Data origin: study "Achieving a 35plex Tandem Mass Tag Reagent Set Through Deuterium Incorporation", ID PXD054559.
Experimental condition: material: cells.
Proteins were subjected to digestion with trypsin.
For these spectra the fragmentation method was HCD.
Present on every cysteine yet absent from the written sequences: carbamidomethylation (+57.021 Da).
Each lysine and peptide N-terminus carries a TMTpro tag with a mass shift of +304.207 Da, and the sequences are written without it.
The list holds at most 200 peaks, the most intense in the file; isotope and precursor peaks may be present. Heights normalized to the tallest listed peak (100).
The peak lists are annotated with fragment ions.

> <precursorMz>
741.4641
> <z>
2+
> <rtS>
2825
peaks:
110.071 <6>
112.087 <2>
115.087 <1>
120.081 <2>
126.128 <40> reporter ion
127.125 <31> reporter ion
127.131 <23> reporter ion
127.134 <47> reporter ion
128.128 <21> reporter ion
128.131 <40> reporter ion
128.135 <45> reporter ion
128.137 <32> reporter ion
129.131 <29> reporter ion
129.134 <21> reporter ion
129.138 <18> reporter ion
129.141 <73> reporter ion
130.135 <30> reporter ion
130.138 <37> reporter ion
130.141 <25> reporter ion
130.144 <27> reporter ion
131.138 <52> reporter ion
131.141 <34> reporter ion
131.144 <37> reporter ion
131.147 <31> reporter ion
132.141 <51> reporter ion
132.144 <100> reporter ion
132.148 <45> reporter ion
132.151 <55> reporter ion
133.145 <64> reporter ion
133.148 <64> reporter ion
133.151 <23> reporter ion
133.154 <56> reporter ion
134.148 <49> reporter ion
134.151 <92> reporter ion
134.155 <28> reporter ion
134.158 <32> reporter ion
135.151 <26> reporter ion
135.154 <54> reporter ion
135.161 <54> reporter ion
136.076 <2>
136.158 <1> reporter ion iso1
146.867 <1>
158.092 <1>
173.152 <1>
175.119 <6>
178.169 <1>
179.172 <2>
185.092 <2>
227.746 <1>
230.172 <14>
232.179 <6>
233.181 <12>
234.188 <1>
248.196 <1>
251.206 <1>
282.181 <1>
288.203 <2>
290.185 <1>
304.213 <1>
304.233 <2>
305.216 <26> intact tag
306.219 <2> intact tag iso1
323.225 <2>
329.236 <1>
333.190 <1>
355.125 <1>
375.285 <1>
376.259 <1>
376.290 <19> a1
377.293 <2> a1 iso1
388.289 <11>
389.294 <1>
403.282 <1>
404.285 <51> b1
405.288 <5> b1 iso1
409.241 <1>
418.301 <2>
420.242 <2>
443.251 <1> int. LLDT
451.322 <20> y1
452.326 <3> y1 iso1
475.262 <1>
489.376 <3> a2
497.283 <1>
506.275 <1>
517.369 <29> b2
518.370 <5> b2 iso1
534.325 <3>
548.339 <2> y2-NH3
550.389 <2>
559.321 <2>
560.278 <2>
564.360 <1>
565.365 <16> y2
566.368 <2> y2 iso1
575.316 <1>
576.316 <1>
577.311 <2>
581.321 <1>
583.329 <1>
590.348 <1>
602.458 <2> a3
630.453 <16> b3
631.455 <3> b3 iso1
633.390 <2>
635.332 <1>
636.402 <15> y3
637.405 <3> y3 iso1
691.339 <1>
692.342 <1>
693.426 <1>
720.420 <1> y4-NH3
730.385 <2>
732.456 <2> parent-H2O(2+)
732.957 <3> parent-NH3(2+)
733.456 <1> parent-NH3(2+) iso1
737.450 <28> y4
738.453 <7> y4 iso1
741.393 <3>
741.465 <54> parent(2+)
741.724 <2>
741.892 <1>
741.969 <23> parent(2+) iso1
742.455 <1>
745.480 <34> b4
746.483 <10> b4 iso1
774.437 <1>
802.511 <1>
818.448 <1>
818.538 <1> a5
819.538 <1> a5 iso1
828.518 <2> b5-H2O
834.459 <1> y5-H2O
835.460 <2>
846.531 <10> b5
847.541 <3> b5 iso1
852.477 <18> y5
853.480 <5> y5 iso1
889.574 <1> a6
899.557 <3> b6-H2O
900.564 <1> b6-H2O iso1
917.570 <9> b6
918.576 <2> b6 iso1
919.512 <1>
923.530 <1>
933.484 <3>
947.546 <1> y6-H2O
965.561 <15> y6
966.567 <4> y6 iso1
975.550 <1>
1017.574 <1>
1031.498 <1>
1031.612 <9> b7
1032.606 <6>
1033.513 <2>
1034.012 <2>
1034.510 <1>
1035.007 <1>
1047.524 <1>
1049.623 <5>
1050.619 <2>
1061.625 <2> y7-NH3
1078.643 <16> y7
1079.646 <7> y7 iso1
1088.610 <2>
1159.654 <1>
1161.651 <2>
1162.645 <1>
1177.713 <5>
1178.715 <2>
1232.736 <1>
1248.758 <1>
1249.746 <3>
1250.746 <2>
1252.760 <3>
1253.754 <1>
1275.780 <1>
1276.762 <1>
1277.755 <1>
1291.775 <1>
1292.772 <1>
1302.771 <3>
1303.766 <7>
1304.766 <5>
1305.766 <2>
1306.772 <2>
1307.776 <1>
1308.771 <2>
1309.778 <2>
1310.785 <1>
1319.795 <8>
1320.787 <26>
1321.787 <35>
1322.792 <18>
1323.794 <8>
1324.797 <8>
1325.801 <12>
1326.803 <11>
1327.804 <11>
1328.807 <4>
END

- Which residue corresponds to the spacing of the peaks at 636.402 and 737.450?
  A gap of 101.048 fits threonine (T), residue mass 101.048.

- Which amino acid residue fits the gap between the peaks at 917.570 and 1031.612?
  The separation is 114.042, consistent with asparagine (N) at residue mass 114.043.

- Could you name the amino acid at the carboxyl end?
  It is lysine (K).

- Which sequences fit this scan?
  * VLLDTANK (prob. 99%)

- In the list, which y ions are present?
  y1, y2, y3, y4, y5, y6 and y7.

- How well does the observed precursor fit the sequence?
  Compared with the calculated m/z (741.4628), the error amounts to +1.8 ppm.

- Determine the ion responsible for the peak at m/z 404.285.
  m/z 404.285, ion b1, the first residue (V), charge 1+.